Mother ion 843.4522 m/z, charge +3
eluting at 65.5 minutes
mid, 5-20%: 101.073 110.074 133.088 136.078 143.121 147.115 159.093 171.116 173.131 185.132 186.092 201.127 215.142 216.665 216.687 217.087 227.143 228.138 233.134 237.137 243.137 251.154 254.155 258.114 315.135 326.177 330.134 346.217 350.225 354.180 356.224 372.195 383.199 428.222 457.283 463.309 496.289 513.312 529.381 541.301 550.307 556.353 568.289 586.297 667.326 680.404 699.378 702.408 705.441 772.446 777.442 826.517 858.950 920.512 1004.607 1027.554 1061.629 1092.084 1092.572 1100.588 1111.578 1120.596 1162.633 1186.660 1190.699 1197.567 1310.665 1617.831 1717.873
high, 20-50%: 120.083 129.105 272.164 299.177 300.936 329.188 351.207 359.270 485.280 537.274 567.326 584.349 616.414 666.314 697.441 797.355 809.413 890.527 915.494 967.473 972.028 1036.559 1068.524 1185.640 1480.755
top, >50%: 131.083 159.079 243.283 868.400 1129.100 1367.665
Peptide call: SALGQEILVHIGLETVAMEGEGFK (confidence 0.99)
PTMs: none | Elemental formula: C112H182N28O36S | Calculated mass: 2527.2992 Da | Error: +14.0 ppm | Intensity explained: 66% | Cleavages seen: 20 of 23 | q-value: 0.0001 | Protein's organism: Brochothrix thermosphacta | Precursor neutral mass: 2527.335 Da | Residues whose order the peaks leave open: S1-A2, G20-E21, G22-F23
Annotated peaks: 101.073 imm. Q; 110.074 imm. H; 120.083 imm. F; 129.105 y1-H2O; 131.083 a2; 143.121 int. LG-CO; 147.115 y1; 159.079 b2; 171.116 int. LG; 173.131 int. TV-CO; 185.132 int. AL; 186.092 int. GQ; 201.127 int. TV; 215.142 int. EI-CO; 237.137 int. VH; 243.137 int. EI; 251.154 int. HI; 254.155 b3-H2O; 258.114 int. QE; 272.164 b3; 299.177 int. LGQ; 315.135 int. GQE; 329.188 b4; 350.225 int. LVH; 351.207 y3; 356.224 int. EIL; 428.222 int. LGQE; 463.309 int. ILVH; 537.274 y5; 568.289 b6-H2O; 586.297 b6; 666.314 y6; 699.378 b7; 772.446 b15-H2O^2; 797.355 y7; 809.413 y15^2; 858.950 y16^2; 868.400 y8; 915.494 y17^2; 967.473 y9; 972.028 y18^2; 1027.554 y19-H2O^2; 1036.559 y19^2; 1068.524 y10; 1092.084 y20-NH3^2; 1100.588 y20^2; 1120.596 y21-NH3^2; 1129.100 y21^2; 1185.640 y22^2; 1197.567 y11; 1310.665 y12; 1367.665 y13; 1480.755 y14; 1617.831 y15

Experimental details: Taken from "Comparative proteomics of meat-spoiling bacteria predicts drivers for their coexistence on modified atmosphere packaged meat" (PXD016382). Sample conditions: material: bacterial cells; medium: meat simulation medium; time: exponential growth phase. The sample was digested using trypsin. The fragmentation method was HCD, and the measurements were made on Q Exactive HF-X.